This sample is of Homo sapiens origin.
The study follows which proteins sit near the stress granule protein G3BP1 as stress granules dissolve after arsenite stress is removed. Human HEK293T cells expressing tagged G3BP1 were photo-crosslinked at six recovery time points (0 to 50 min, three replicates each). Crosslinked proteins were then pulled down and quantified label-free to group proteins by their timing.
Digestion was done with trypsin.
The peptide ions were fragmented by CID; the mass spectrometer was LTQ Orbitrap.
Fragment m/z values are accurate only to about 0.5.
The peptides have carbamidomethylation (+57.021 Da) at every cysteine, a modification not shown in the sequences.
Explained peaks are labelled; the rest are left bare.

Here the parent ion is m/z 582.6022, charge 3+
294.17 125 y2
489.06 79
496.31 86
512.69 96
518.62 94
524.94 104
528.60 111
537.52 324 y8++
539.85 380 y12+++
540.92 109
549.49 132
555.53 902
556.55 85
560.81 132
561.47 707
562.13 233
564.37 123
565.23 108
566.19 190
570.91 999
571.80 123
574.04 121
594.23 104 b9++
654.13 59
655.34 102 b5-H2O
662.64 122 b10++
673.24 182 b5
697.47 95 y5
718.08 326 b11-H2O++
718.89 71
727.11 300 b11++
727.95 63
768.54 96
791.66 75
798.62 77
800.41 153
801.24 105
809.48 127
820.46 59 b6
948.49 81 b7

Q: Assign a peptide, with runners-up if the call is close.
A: EREEEFKTHHEM(ox)K 0.99

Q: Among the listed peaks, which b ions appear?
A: b5, b6, b7, b9, b10 and b11.

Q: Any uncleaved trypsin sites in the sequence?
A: Count: 2. Location: after R2 and K7.

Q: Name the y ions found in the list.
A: y2, y5, y8 and y12.